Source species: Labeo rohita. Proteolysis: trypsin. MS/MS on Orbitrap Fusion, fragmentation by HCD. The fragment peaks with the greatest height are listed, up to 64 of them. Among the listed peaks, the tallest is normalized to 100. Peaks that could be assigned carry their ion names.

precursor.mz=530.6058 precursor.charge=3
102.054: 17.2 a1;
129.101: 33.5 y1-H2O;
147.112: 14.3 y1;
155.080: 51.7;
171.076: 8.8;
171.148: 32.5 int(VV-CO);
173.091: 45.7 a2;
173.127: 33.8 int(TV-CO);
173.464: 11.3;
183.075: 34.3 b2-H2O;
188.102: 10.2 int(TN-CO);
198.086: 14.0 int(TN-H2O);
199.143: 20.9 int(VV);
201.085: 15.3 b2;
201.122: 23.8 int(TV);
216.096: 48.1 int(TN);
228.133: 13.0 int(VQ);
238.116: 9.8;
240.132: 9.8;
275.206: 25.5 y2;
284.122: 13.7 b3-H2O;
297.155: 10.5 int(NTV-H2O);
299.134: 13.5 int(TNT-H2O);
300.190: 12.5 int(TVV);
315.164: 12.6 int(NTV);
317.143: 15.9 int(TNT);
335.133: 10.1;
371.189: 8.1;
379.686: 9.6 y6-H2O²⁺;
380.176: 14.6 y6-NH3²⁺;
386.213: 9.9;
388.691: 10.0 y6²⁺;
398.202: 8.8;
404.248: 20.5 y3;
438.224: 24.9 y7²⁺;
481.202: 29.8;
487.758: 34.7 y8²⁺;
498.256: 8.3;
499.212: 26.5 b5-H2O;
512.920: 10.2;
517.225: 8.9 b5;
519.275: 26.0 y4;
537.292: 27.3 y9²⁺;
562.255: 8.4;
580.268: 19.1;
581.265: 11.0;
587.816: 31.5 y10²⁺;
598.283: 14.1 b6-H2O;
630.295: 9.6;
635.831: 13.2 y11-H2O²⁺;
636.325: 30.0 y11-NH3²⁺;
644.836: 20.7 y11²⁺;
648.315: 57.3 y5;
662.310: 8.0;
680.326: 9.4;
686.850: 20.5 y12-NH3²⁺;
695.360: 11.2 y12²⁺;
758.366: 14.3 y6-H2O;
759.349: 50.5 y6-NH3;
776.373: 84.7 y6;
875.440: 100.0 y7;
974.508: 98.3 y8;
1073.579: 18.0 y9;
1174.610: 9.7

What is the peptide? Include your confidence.
1) EATNTVVVQEDEKK (99%)

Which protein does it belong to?
Protein disulfide-isomerase (H4Q32_018388, A0ABQ8LC66), residues 538 to 551 (shared; other genes: 1).

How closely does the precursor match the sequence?
The computed m/z is 530.6054; the error is therefore +0.7 ppm.